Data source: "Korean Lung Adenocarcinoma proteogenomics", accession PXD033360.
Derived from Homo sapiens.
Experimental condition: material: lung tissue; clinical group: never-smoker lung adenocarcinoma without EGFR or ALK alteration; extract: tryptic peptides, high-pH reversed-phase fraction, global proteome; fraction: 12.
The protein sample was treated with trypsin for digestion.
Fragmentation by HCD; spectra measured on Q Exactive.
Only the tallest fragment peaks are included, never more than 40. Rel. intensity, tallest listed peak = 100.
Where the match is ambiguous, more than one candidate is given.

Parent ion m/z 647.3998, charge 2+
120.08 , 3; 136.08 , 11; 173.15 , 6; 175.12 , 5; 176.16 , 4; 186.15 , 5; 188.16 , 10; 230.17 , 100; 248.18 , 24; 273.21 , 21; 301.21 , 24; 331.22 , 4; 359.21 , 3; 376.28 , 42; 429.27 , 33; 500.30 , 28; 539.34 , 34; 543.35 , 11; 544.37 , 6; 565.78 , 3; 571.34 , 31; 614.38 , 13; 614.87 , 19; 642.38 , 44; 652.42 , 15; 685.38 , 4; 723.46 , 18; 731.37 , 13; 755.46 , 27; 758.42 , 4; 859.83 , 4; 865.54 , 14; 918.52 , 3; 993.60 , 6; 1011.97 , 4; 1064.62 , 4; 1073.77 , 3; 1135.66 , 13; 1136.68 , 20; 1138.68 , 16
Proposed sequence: (tmt)-AQAAALYK(tmt) - 99%
Modifications: a TMT 6/10/11-plex tag on the N-terminus and a TMT 6/10/11-plex tag on K8; Elemental formula: C54[13C]8H102N12[15N]2O15; Theoretical neutral mass: 1292.7858 Da; Error: -0.6 ppm; Explained intensity: 71%; Bond coverage: 7 of 7; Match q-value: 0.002; Taxon: Homo sapiens; Peptide ends: one end was not made by the enzyme; Order taken from the database: none
Fragment annotation: 136.08: imm Y; 230.17: intact tag; 273.21: a(1); 301.21: b(1); 376.28: y(1); 429.27: b(2); 500.30: b(3); 539.34: y(2); 543.35: a(4); 571.34: b(4); 642.38: b(5); 652.42: y(3); 723.46: y(4); 755.46: b(6); 865.54: y(6); 918.52: b(7); 993.60: y(7)